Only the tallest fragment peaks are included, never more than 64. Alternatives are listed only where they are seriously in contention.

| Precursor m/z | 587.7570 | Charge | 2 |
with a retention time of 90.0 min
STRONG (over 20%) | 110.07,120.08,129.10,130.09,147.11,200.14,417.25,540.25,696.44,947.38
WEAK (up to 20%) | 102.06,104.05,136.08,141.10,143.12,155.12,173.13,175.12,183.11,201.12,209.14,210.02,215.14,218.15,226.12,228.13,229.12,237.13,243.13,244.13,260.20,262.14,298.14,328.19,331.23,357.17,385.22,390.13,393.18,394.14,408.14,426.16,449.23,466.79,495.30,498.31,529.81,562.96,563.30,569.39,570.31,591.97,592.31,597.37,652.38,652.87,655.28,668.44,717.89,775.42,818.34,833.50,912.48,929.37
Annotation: y1 +K (147.11), y2 +D (262.14), y3 +M (393.18), y4 +F (540.25), y5 +D (655.28), y6 +Y (818.34), y7 +E (947.38), b2 +NI (228.13), b3 +E (357.17), y1-18 (129.10), y1-17 (130.09), y2-18 (244.13), y7-18 (929.37), a2 (200.14), internal EYD-18 (390.13), internal EYD (408.14), internal YDF (426.16), E immonium (102.06), M immonium (104.05), F immonium (120.08), Y immonium (136.08)
Proposed peptide: NIEYDFMDK
How sure: very strong
Competing matches: none
Modified residues: none; Monoisotopic mass: 1173.5012 Da; Precursor error: -1.5 ppm; Matched intensity: 46%; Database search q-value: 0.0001; Observed mass: 1173.499 Da; Stretches of unproven order: N1-I2

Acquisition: Organism of origin: Dreissena rostriformis bugensis. The proteins underwent trypsin digestion. Measurements were performed with Q Exactive HF-X as the instrument.